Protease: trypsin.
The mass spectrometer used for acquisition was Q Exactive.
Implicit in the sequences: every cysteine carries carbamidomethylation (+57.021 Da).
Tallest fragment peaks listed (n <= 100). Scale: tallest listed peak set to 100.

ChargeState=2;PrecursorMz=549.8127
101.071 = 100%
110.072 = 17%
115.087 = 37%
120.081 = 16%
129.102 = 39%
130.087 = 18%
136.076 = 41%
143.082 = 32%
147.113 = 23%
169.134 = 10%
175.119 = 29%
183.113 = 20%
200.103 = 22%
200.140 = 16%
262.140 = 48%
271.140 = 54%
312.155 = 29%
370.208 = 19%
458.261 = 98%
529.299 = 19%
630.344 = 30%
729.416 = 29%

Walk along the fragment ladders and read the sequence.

With a charge of 2+, the precursor at m/z 549.8127 amounts to 1097.611 Da as a neutral molecule.

y series, read from the C-terminus, beginning at water plus a proton (19.018):
y1 147.113: +128.095 = K
y2 262.140: +115.027 = D
y4 458.261: +196.121 = a gap that may be P + V (this step gives no order)
y5 529.299: +71.038 = A
y6 630.344: +101.045 = T
y7 729.416: +99.072 = V
Step from the final y ion to the whole peptide (MH+): 369.20 = a stretch of undetermined residues

b series read N-terminus first; origin at a proton (1.007):
b2 143.082: +142.075 = a mass that would fit A + A
b3 271.140: +128.058 = Q
b4 370.208: +99.068 = V

Combined: <gap 142.075>QVVTA<gap 196.121>DK. These steps give only the mass of each gap.

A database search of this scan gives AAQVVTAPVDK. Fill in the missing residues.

The gap of 142.075 is AA, calculated 142.074.
The gap of 196.121 is PV, calculated 196.121.
Its calculated mass is 1097.608 Da, and the precursor gives 1097.611.

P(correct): 0.99
Peak assignments: imm. Q 101.07 | a2 115.09 | y1-18 129.10 | y1-17 130.09 | b2 143.08 | y1 147.11 | internal AQ 200.10 | y2 262.14 | b3 271.14 | internal PVD 312.16 | b4 370.21 | y4 458.26 | y5 529.30 | y6 630.34 | y7 729.42